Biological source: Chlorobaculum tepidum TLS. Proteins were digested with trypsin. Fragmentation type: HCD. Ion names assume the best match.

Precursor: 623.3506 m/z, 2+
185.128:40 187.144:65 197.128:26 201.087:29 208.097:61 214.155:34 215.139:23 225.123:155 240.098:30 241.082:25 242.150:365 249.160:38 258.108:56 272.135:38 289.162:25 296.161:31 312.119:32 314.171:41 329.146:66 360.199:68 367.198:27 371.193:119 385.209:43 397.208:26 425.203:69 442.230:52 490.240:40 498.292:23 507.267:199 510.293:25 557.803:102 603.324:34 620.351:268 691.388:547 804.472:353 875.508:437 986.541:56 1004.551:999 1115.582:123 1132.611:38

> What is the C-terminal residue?
That is arginine (R).

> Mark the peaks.
289.16 -> y2; 360.20 -> y3; 507.27 -> y4; 620.35 -> y5; 691.39 -> y6; 804.47 -> y7; 875.51 -> y8; 1004.55 -> y9; 1132.61 -> y10; 242.15 -> b2; 371.19 -> b3; 442.23 -> b4; 272.14 -> y2-NH3; 490.24 -> y4-NH3; 603.32 -> y5-NH3; 986.54 -> y9-H2O; 1115.58 -> y10-NH3; 557.80 -> y10-H2O²⁺; 225.12 -> b2-NH3; 425.20 -> b4-NH3; 214.16 -> a2; 185.13 -> int AL; 201.09 -> int EA; 240.10 -> int QE-H2O; 258.11 -> int QE; 296.16 -> int EAL-H2O; 314.17 -> int EAL; 329.15 -> int QEA; 385.21 -> int EALA

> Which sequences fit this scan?
LQEALALFANR (confidence 99%)

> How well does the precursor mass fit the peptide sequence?
The calculated m/z is 623.3511, so the error is -0.9 ppm.

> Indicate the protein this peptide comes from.
Glycogen synthase (glgA, Q8KAY6), residues 445 to 455.

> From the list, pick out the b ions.
b2, b3 and b4.